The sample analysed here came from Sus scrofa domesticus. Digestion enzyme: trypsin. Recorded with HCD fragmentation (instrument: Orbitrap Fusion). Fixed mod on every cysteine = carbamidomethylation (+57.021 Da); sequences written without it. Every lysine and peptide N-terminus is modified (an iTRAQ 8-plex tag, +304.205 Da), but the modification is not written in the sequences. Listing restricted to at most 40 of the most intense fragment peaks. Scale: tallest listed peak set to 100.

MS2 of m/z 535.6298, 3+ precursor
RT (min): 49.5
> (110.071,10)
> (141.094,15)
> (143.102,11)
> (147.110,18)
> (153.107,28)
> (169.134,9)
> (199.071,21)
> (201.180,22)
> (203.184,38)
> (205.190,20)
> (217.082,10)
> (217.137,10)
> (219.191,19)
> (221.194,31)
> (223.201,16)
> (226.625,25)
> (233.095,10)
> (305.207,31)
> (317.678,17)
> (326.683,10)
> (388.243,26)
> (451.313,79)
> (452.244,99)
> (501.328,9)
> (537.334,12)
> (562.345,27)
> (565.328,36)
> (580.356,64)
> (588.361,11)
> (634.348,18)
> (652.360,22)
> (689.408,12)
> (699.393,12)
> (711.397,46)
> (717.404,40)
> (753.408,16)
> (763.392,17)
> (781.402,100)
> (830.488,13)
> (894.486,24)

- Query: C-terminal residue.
  Residue: lysine (K).

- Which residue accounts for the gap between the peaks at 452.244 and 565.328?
  The gap comes to 113.084. The residue that fits is leucine or isoleucine (L/I), residue mass 113.084.

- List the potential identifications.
  M[+15.9949]LSEIMEK
Estimated confidence: high, 99%

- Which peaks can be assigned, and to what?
  451.31 -> y1+, 580.36 -> y2+, 711.40 -> y3+, 452.24 -> b1+, 565.33 -> b2+, 652.36 -> b3+, 781.40 -> b4+, 894.49 -> b5+, 562.35 -> y2-H2O+, 501.33 -> b2-CH4SO+, 588.36 -> b3-CH4SO+, 634.35 -> b3-H2O+, 717.40 -> b4-CH4SO+, 763.39 -> b4-H2O+, 830.49 -> b5-CH4SO+, 537.33 -> a2+, 753.41 -> a4+, 199.07 -> internal SE-H2O, 217.08 -> internal SE

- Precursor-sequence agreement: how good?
  Error -6.2 ppm vs. calculated m/z 535.6331.

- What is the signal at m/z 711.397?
  m/z 711.397 = y3+; the last 3 residues (MEK), charge 1+.

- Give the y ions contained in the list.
  y1, y2 and y3.

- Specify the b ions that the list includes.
  b1, b2, b3, b4 and b5.